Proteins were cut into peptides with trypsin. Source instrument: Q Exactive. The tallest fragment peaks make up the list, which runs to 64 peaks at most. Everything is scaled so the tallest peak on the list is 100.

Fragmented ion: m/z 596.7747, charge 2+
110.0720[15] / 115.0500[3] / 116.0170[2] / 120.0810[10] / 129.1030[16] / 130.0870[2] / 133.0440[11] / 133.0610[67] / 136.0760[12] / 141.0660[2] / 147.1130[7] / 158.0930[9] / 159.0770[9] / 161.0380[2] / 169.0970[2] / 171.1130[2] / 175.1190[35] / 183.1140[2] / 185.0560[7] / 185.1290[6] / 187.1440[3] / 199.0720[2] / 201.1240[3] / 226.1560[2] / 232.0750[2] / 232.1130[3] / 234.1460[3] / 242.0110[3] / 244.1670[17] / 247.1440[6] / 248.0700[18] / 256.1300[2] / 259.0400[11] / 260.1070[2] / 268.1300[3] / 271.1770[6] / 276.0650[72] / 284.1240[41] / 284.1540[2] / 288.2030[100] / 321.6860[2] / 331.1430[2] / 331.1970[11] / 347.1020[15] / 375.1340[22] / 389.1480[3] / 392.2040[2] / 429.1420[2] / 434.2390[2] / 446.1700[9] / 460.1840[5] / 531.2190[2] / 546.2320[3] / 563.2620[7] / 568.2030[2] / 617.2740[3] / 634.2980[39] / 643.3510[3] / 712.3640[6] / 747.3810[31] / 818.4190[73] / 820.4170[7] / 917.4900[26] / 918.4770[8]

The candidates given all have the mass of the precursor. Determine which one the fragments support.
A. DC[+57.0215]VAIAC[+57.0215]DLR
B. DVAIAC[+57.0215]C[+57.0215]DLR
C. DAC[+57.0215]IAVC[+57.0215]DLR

(A)

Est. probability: 99%
Explained peaks:
  133.0440 immonium C(cam)
  158.0930 y1-NH3
  171.1130 internal VA
  175.1190 y1
  185.1290 internal AI
  232.0750 internal AC[+57.0215]
  232.1130 internal C[+57.0215]V-CO
  248.0700 a2
  260.1070 internal C[+57.0215]V
  271.1770 y2-NH3
  276.0650 b2
  288.2030 y2
  331.1430 internal C[+57.0215]VA
  347.1020 internal AC[+57.0215]D
  375.1340 b3
  389.1480 internal C[+57.0215]DL
  446.1700 b4
  460.1840 internal IAC[+57.0215]D
  546.2320 y4-NH3
  563.2620 y4
  617.2740 y5-NH3
  634.2980 y5
  747.3810 y6
  818.4190 y7
  917.4900 y8